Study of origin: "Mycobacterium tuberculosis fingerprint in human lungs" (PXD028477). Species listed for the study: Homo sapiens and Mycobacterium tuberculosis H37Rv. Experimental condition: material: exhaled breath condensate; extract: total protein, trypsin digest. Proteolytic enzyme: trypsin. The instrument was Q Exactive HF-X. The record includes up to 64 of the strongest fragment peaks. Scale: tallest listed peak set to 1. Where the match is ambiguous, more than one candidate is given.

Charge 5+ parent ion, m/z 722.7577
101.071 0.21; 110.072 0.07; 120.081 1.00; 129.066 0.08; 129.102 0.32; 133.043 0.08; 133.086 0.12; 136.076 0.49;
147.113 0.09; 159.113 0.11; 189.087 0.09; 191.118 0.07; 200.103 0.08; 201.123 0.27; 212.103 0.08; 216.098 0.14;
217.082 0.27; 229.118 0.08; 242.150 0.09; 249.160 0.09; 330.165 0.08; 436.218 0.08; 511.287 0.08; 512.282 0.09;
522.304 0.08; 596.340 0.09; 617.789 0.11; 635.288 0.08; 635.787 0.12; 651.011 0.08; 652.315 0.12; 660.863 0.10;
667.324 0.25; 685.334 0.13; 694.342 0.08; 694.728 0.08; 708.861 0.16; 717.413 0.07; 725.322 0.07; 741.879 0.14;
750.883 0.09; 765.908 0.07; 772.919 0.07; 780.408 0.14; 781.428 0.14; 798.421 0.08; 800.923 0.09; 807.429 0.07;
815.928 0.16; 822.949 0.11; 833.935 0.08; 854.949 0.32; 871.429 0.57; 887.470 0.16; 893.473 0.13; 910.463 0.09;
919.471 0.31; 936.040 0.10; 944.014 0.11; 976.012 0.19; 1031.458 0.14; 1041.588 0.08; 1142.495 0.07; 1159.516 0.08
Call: no confident match